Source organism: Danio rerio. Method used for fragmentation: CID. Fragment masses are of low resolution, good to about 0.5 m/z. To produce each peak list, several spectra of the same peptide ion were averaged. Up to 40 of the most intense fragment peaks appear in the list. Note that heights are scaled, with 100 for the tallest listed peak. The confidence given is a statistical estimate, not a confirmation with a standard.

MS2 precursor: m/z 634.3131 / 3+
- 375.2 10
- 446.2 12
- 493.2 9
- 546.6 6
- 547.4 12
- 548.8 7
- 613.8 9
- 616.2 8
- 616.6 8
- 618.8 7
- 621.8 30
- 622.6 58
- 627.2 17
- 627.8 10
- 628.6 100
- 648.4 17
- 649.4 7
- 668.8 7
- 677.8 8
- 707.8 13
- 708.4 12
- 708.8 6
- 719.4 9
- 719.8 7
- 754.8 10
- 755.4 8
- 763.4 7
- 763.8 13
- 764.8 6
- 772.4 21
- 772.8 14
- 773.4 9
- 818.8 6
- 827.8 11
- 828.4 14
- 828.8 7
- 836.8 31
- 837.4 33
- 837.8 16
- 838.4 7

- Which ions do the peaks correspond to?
  375.2 y3; 446.2 y4; 493.2 y9²⁺; 547.4 y5; 613.8 y11²⁺; 627.2 b11²⁺; 628.6 parent-H2O³⁺; 648.4 y6; 649.4 y6 iso1; 668.8 b12-H2O²⁺; 677.8 b12²⁺; 707.8 y13²⁺; 719.4 y7; 754.8 b14-H2O²⁺; 763.4 y14-H2O²⁺; 763.8 b14²⁺; 772.4 y14²⁺; 837.4 y15²⁺

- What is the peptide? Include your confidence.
  DLEESTLQHEATTASLR
Probability: 0.99

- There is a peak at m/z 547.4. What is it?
  m/z 547.4 is y5: the last 5 residues (TASLR), charge 1+.

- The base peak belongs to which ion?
  Peak at m/z 628.6, assigned parent-H2O³⁺: the whole peptide after loss of water.

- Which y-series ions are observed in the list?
  y3, y4, y5, y6, y7, y9, y11, y13, y14 and y15.